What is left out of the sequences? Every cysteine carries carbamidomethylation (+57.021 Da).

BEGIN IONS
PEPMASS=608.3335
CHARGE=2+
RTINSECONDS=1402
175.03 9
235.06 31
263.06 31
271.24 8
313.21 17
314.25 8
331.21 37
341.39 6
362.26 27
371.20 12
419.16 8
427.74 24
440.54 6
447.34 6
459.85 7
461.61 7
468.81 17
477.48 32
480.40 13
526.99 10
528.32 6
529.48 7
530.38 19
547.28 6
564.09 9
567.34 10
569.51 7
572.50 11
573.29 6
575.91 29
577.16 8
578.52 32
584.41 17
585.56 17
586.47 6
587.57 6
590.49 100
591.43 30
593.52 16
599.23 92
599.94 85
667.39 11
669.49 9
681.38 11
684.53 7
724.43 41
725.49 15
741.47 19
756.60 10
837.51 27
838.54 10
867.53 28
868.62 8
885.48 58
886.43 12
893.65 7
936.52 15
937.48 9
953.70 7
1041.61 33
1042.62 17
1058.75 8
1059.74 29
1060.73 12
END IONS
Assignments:
ion	m/z
y1+ +R	175.03
y2+ +R	331.21
y4+ +SE	547.28
y5+ +H	684.53
y6+ +G	741.47
y6++	371.20
y7++ +I	427.74
y8+ +V	953.70
y8++	477.48
y9++ +V	526.99
b2+ +YV	263.06
b3+ +V	362.26
b6+ +IGH	669.49
b8+ +SE	885.48
b9+ +R	1041.61
y2-H2O+	313.21
y4-NH3+	530.38
y5-NH3+	667.39
y6-NH3+	724.43
y7-NH3+	837.51
y8-NH3+	936.52
b8-H2O+	867.53
a2+	235.06
a4+	447.34
parent-H2O++	599.23
y6-NH3+ iso1	725.49
y7-NH3+ iso1	838.54
b8-H2O+ iso1	868.62
b8+ iso1	886.43
y8-NH3+ iso1	937.48
b9+ iso1	1042.62
Sequences that fit:
1) YVVIGHSERR | high, 99%
Chemical formula: C53H86N18O15 | Calculated mass: 1214.6520 Da | Precursor error: +0.4 ppm | Backbone bonds with an ion: 8 of 9 | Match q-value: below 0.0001 | Species: Staphylococcus aureus

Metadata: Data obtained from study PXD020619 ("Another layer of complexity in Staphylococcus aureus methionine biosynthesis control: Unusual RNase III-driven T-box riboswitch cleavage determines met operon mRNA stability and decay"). Sample from Staphylococcus aureus subsp. aureus str. Newman. Proteins were subjected to digestion with trypsin. MS/MS fragmentation: CID. Fragments were measured at unit resolution, so match them within 0.5 m/z.